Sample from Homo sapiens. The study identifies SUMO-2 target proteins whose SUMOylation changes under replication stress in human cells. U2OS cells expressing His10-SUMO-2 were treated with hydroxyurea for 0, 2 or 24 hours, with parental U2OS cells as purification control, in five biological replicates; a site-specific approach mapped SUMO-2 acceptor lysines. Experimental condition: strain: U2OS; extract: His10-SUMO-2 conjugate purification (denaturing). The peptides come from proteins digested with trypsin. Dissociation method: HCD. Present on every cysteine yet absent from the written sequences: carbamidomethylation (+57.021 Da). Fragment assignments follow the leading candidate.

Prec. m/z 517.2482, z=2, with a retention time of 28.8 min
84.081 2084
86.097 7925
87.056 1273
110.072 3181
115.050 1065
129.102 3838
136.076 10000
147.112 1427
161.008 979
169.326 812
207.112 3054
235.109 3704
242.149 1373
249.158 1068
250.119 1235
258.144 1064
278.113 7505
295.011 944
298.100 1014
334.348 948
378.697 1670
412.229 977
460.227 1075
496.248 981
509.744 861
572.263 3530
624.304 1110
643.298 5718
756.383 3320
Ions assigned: imm. K-NH3 (84.081), imm. L/I (86.097), a(1)+ (87.056), imm. H (110.072), b(1)+ (115.050), y(1)-H2O+ (129.102), imm. Y (136.076), y(1)+ (147.112), a(2)+ (250.119), y(2)-NH3+ (258.144), b(2)+ (278.113), y(6)++ (378.697), y(3)+ (412.229), y(7)++ (460.227), y(4)+ (572.263), y(5)+ (643.298), y(6)+ (756.383)
First choice: [Carbamyl]-AYLACHQK
Confidence: 99%
Calculated monoisotopic mass: 1032.4811 Da; Error: +0.7 ppm; Explained intensity: 77%; Cleavages seen: 6 of 7; Protein match: Zinc finger protein 320 (ZNF320, A2RRD8); Residues: 398-405; Residues the ladder does not order: H6-Q7